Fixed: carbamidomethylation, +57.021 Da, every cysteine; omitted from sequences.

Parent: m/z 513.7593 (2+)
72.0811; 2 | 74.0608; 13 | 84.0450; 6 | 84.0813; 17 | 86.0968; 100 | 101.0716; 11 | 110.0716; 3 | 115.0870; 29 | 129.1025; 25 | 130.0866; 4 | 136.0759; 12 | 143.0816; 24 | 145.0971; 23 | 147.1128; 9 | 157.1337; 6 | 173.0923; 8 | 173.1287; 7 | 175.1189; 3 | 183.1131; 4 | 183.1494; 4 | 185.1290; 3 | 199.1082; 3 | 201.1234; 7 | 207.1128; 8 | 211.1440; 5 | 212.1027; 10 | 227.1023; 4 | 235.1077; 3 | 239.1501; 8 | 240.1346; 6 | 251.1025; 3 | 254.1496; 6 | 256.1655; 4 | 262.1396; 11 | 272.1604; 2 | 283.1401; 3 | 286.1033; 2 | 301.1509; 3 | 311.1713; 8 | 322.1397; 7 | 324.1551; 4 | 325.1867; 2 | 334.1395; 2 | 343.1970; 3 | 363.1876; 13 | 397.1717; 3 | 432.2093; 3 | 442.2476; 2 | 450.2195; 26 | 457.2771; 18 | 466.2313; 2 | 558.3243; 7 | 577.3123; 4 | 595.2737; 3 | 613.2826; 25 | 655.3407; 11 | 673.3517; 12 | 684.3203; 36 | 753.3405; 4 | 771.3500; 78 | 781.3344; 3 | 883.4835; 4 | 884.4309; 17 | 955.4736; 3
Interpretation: AALSAYSTDK, very high, 99%
Modifications: none
Monoisotopic mass: 1025.5029 Da
Mass error: +1.1 ppm
Bond coverage: 9 of 9
Protein: Transcription elongation factor GreA (greA, A0A0B7GV08)
Location: 21-30
Precursor neutral mass: 1025.504 Da
Fragment annotation:
* 147.1128 = y1 +K
* 262.1396 = y2 +D
* 363.1876 = y3 +T
* 450.2195 = y4 +S
* 613.2826 = y5 +Y
* 684.3203 = y6 +A
* 771.3500 = y7 +S
* 884.4309 = y8 +L
* 955.4736 = y9 +A
* 143.0816 = b2 +AA
* 256.1655 = b3 +L
* 343.1970 = b4 +S
* 129.1025 = y1-H2O
* 130.0866 = y1-NH3
* 432.2093 = y4-H2O
* 595.2737 = y5-H2O
* 753.3405 = y7-H2O
* 325.1867 = b4-H2O
* 115.0870 = a2
* 157.1337 = internal AL-CO
* 173.1287 = internal LS-CO
* 183.1131 = internal LS-H2O
* 185.1290 = internal AL
* 201.1234 = internal LS
* 207.1128 = internal AY-CO
* 235.1077 = internal AY
* 251.1025 = internal YS
* 254.1496 = internal ALS-H2O
* 272.1604 = internal ALS
* 322.1397 = internal SAY
* 74.0608 = imm. T
* 84.0813 = imm. K-NH3
* 86.0968 = imm. L/I
* 136.0759 = imm. Y
Looks chimeric with: TAQKPEPIDTPNVK (3+, m/z 513.28): b2 173.0923, b3 301.1509, y4 457.2771, y5 558.3243, b6 655.3407, y6 673.3517, y8 883.4835

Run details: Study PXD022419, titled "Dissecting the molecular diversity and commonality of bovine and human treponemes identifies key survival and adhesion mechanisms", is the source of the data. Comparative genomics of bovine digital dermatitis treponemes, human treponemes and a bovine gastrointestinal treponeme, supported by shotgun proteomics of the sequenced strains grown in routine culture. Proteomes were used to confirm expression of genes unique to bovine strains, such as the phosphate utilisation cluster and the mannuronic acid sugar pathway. Recorded for this sample: organism: Treponema phagedenis; material: cell pellet. Proteolysis: trypsin. Mass spectrometer: Q Exactive.